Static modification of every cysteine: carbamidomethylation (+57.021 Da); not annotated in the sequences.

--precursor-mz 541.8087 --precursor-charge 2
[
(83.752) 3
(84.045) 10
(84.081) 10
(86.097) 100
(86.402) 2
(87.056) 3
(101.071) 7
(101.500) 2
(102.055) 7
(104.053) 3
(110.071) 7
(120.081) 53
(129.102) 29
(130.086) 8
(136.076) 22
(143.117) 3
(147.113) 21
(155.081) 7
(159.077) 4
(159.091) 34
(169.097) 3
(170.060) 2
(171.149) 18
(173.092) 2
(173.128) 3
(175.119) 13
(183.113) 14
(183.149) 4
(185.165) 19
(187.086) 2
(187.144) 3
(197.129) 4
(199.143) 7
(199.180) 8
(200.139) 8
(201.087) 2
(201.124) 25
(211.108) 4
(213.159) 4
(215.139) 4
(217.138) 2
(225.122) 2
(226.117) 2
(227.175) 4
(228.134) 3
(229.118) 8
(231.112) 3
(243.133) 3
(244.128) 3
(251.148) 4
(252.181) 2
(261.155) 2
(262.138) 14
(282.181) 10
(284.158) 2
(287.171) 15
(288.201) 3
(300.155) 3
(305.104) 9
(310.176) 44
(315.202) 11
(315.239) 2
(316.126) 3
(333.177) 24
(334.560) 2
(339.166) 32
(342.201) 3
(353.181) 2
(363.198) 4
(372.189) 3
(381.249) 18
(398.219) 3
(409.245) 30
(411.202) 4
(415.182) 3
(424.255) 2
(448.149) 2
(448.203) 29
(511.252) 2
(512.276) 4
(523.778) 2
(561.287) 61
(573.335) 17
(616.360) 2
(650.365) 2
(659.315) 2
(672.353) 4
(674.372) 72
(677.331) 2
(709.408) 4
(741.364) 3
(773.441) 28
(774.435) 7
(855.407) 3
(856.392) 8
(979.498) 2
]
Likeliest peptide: [-17.0265]-QVVVILDADK
Probability: 99%
Chemical formula: C49H83N11O16
Error: +0.9 ppm
Organism: Psylliodes chrysocephalus
Measured neutral mass: 1081.603 Da
Residues the ladder does not order: Q1-V2
Peak annotations: 86.097 is immonium L/I; 674.372 is y6; 561.287 is y5; 310.176 is b3; 409.245 is b4; 129.102 is y1-H2O; 448.203 is y4; 773.441 is y7; 201.124 is int. LD-CO; 333.177 is y3; 147.113 is y1; 185.165 is int. VI-CO; 171.149 is int. VV-CO; 381.249 is a4; 262.138 is y2; 183.113 is a2; 282.181 is a3; 84.045 is a1; 84.081 is immonium K-NH3; 229.118 is int. LD; 130.086 is y1-NH3; 199.180 is int. IL-CO; 101.071 is immonium Q; 199.143 is int. VV; 213.159 is int. VI; 211.108 is b2; 227.175 is int. IL; 342.201 is int. ILD; 415.182 is int. LDAD; 244.128 is y2-H2O; 300.155 is int. LDA

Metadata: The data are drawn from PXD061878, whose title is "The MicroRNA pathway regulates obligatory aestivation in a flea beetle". Derived from Psylliodes chrysocephalus. Recorded for this sample: material: whole body, adult females (pool of 4). Proteins were digested with trypsin. Peptides were fragmented with HCD and the spectra were recorded on Q Exactive.